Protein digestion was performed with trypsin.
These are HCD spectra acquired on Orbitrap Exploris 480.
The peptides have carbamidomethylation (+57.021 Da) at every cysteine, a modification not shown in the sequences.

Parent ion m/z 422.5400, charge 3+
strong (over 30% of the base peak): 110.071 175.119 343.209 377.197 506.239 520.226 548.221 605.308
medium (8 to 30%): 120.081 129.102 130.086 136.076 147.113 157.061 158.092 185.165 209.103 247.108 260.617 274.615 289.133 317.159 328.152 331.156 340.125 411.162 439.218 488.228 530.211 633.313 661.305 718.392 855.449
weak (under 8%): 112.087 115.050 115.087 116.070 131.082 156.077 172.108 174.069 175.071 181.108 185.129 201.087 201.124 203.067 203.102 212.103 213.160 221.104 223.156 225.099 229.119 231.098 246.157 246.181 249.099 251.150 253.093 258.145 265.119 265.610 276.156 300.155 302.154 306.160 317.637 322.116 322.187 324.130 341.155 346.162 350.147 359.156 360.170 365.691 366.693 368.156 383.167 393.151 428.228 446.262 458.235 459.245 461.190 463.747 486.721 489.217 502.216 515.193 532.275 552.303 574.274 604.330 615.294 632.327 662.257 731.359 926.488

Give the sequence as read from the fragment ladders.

Precursor m/z 422.5400 at 3+ works out to 1264.598 Da neutral mass.

y ions, from the C-terminus, starting at water plus a proton (19.018):
y1 175.119: +156.101 = R
y2 306.160: +131.041 = M
y3 377.197: +71.037 = A
y4 506.239: +129.042 = E
y5 605.308: +99.069 = V
y6 718.392: +113.084 = L/I
y7 855.449: +137.057 = H
y8 926.488: +71.039 = A
From the final y ion to the whole peptide (MH+): 339.12 = an unread stretch

The b-ion series, read from the N-terminus, with a start of 1.007 (one proton):
b2 203.067: +202.060 = tentatively A + M, or D + S, order unknown
b3 340.125: +137.058 = H
b4 411.162: +71.037 = A
b5 548.221: +137.059 = H
b6 661.305: +113.084 = L/I

Result: [202.060]HAHLVEAMR, incomplete where a mass is shown. Leu and Ile weigh the same, so both are written L.

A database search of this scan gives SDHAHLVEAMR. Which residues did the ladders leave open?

202.060: SD, 202.059 by calculation
The peptide's calculated mass is 1264.598 Da.

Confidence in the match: very high
Annotated peaks:
175.119 → y1
306.160 → y2
377.197 → y3
506.239 → y4
605.308 → y5
718.392 → y6
855.449 → y7
428.228 → y7++
926.488 → y8
463.747 → y8++
532.275 → y9++
203.067 → b2
340.125 → b3
411.162 → b4
548.221 → b5
274.615 → b5++
661.305 → b6
331.156 → b6++
158.092 → y1-NH3
289.133 → y2-NH3
360.170 → y3-NH3
488.228 → y4-H2O
489.217 → y4-NH3
322.116 → b3-H2O
393.151 → b4-H2O
530.211 → b5-H2O
265.610 → b5-H2O++
175.071 → a2
383.167 → a4
520.226 → a5
633.313 → a6
181.108 → internal-HA-CO
185.165 → internal-LV-CO
201.087 → internal-EA
201.124 → internal-VE-CO
209.103 → internal-HA
213.160 → internal-LV
223.156 → internal-HL-CO
225.099 → internal-DH-CO
229.119 → internal-VE
251.150 → internal-HL
253.093 → internal-DH
300.155 → internal-VEA
322.187 → internal-AHL
324.130 → internal-DHA
346.162 → internal-HAH
459.245 → internal-HAHL
461.190 → internal-DHAH
110.071 → immonium H
112.087 → immonium R-NH3